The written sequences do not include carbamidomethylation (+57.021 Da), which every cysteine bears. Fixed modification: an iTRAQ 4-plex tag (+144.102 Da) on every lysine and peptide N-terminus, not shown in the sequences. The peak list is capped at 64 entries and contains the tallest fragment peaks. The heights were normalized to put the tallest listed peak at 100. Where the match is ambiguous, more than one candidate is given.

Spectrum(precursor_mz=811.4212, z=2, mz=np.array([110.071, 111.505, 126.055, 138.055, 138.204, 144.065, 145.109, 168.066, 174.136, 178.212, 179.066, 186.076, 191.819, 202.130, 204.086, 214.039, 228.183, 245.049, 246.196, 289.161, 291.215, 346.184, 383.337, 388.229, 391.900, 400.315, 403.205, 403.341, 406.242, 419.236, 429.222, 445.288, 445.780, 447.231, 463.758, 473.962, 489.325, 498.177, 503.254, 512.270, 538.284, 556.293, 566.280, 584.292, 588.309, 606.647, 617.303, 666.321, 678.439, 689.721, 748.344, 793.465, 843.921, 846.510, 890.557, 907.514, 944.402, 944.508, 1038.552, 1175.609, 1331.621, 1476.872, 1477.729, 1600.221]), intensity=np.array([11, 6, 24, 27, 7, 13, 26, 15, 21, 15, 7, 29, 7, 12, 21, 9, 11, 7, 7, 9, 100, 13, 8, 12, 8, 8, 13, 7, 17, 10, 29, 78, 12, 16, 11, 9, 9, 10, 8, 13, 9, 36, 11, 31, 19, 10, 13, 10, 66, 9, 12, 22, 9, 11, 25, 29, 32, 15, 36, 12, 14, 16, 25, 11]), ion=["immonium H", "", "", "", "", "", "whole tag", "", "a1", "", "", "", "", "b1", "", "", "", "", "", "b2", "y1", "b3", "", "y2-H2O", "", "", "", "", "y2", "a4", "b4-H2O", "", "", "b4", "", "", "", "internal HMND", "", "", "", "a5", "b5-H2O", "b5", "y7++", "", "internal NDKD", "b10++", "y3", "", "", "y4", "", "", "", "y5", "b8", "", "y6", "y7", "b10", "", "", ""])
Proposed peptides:
  GSGTHMNDKDK [99%]
Modified residues: only the fixed ones
Error: +1.4 ppm
Intensity explained: 53%
Backbone bonds with an ion: 10 of 10
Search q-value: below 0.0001
Organism: Mus musculus

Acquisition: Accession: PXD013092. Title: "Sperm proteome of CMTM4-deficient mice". The sample under study is from Mus musculus. Conditions of this sample: material: sperm; itraq mix: Cmtm4 knockout and wild type. Digestion enzyme: trypsin. Recorded on Q Exactive.